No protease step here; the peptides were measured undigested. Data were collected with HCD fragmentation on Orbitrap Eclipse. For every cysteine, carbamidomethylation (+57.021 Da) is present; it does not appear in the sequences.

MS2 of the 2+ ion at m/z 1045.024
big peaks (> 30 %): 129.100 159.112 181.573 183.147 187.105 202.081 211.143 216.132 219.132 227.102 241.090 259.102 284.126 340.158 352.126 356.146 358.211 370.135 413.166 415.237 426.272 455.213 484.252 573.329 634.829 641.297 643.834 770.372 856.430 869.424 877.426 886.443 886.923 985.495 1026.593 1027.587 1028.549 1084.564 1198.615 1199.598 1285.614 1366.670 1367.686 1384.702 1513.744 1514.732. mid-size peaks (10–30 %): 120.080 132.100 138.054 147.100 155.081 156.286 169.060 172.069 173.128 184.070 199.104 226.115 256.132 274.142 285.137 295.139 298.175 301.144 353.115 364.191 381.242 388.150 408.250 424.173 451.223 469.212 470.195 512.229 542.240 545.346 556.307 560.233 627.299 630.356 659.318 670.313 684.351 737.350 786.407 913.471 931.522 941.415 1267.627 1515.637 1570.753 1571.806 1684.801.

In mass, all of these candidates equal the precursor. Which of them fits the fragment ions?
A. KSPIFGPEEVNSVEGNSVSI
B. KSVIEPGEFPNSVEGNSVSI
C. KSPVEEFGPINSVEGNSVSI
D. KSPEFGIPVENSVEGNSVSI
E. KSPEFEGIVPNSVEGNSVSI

A fits best. Ion types: b and y; matched: 14 for A, 10 for B, 10 for C, 10 for D and 10 for E.

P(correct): 0.99
Fragment assignments:
F immonium: 120.080
y1: 132.100
b2-NH3: 199.104
b2: 216.132
y2: 219.132
internal GNS-H2O: 241.090
internal GNS: 259.102
internal SPI: 298.175
internal PEE: 356.146
internal PIF: 358.211
b4-H2O: 408.250
internal GPEE: 413.166
b4: 426.272
internal PEEV: 455.213
b5-NH3: 556.307
b5: 573.329
b6: 630.356
b13-NH3++: 684.351
y8-H2O: 786.407
b17-H2O++: 877.426
b17++: 886.443
b9: 985.495
b10: 1084.564
b11: 1198.615
b12-H2O: 1267.627
b12: 1285.614
b13-H2O: 1366.670
b13-NH3: 1367.686
b13: 1384.702
b14: 1513.744
b15: 1570.753
b16: 1684.801